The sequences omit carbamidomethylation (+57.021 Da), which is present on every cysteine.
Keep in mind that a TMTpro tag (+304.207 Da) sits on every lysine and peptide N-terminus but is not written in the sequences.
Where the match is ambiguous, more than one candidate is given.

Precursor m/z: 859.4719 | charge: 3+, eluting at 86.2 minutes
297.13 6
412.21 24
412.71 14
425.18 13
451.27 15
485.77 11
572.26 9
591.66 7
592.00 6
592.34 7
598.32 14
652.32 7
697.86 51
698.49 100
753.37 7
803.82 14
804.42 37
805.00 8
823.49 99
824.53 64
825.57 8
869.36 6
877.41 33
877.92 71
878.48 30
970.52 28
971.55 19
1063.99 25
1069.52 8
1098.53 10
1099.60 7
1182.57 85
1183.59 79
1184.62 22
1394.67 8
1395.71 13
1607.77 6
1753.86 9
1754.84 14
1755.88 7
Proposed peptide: FTVTSDNLPAQQFPQFK, high
Molecular formula: C107[13C]14H184N24[15N]4O33; Theoretical neutral mass: 2575.3932 Da; Explained intensity: 68%; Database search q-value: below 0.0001; Protein match: Zinc carboxypeptidase (KY5_1872c, A0A291Q522); Residues: 709-725; Species: Streptomyces formicae; Order not shown by the fragments: F1-V3, S5-N7, P9-Q11, P14-Q15
Matched peaks:
451.27	y1
598.32	y2
823.49	y4
412.21	y4^2
970.52	y5
485.77	y5^2
1098.53	y6
1394.67	y9
697.86	y9^2
652.32	b3
753.37	b4
1069.52	b7
1182.57	b8
591.66	b8^2
804.42	b12^2
1753.86	b13
877.92	b13^2
1063.99	b16^2
824.53	y4 iso1
971.55	y5 iso1
1099.60	y6 iso1
1183.59	b8 iso1

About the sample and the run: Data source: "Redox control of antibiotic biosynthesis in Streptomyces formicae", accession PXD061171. The material is from Streptomyces formicae. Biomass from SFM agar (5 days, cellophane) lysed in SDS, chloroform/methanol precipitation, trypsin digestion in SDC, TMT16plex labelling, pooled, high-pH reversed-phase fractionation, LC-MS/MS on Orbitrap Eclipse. Experimental condition: material: whole-cell biomass; medium: SFM agar; time: 5 days growth. Digest: trypsin. Mass spectrometer: Orbitrap Eclipse. Fragmentation method: CID. Fragment m/z values are accurate only to about 0.5.